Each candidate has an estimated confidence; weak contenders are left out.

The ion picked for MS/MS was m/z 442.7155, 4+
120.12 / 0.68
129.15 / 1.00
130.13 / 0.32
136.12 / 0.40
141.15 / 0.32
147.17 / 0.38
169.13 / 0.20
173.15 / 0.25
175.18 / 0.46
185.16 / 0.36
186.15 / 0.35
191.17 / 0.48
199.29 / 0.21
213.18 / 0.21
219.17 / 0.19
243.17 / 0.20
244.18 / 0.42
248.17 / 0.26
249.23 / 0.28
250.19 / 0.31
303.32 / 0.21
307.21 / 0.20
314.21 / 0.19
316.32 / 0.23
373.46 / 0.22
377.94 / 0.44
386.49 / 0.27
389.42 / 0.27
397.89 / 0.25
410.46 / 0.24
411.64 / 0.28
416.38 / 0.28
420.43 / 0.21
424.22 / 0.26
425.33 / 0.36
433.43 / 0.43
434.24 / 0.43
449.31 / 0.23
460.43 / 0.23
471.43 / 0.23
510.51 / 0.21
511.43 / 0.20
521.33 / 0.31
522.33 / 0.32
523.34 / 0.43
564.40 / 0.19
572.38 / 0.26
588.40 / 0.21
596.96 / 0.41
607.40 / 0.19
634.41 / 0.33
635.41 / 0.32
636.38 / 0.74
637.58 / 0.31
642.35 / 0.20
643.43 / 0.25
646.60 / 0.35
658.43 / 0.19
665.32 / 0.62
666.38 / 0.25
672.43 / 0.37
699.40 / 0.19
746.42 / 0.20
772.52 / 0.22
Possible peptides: {"ANYKVGDNC[+57.0215]DSQLKR": 0.99}
Modified residues: carbamidomethylation on C9; Elemental formula: C72H118N24O26S; Precursor mass error: -2.3 ppm; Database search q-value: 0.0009; Measured neutral mass: 1766.833 Da; Order not fixed by the main ion series: A1-K4, G6-C9, S11-Q12
Fragment annotation:
- 175.18: y1+
- 303.32: y2+
- 416.38: y3+
- 316.32: y5++
- 746.42: y6+
- 596.96: y10++
- 646.60: y11++
- 169.13: b2-NH3+
- 136.12: imm Y

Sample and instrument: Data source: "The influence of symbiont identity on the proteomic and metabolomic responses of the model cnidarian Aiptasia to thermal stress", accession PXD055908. Species: Exaiptasia diaphana. Experimental condition: material: host tissue fraction (symbionts removed). Proteins were subjected to digestion with trypsin. Measured on Orbitrap Fusion Lumos (HCD). MS2 resolution: low (0.5 m/z tolerance).